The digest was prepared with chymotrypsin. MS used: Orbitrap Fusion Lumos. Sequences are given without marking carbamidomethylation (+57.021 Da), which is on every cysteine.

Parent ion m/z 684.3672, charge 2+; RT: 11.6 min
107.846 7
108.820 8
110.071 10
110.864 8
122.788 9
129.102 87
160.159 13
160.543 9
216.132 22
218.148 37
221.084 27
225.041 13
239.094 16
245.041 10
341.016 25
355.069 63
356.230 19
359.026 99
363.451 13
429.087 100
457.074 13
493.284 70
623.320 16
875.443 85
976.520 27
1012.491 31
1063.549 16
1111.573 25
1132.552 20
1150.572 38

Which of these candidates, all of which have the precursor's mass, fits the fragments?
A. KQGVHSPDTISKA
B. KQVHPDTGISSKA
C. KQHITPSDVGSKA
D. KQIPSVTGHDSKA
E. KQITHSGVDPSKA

Option B: KQVHPDTGISSKA.

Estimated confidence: 0.99
Peak annotations: 110.071 [Imm-H]; 216.132 [internal SK]; 218.148 [y2]; 356.230 [b3]; 493.284 [b4]; 875.443 [y9]; 976.520 [b9]; 1012.491 [y10]; 1063.549 [b10]; 1111.573 [y11]; 1132.552 [b11-H2O]; 1150.572 [b11]